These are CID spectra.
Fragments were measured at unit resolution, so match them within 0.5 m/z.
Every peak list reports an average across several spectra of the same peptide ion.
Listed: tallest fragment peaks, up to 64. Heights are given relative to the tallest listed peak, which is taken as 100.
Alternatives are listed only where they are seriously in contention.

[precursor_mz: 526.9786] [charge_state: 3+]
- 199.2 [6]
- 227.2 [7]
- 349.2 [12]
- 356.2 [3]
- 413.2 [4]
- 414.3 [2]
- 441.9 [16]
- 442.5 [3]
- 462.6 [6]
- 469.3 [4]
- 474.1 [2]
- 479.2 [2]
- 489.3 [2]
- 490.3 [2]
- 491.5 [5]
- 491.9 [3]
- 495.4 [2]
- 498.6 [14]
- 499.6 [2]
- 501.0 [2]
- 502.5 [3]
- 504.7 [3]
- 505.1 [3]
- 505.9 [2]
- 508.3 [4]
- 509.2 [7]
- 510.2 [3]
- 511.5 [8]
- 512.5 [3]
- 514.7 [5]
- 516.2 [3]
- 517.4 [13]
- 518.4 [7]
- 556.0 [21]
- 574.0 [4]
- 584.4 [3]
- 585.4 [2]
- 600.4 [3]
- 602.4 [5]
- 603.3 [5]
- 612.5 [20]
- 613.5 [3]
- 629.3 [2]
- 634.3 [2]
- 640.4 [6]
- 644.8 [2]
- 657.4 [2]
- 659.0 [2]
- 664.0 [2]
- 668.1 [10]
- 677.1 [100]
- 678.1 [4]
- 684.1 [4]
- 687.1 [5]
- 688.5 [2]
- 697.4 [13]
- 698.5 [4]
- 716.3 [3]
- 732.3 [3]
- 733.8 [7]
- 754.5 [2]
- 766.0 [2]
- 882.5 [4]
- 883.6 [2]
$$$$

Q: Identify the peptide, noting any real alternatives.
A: LLELDIGKPPISQR (99%)

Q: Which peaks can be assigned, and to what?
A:
- y12++, 677.1
- y10++, 556.0
- y11++, 612.5
- y8++ or b8++, 441.9
- y9++, 498.6
- y6 or b6, 697.4
- y6++ or b6++, 349.2
- y12-H2O++, 668.1
- b2, 227.2
- a2, 199.2
- b4, 469.3
- b5, 584.4
- b3, 356.2
- y5, 600.4
- b7, 754.5

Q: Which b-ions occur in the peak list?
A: b2, b3, b4, b5 and b7.

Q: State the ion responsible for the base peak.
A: It is y12++ at m/z 677.1: the last 12 residues (ELDIGKPPISQR), charge 2+.

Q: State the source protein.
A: Transcription initiation factor TFIID subunit 2 (taf2, P87121), residues 439 to 452.

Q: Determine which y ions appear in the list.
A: y5, y9, y10, y11 and y12.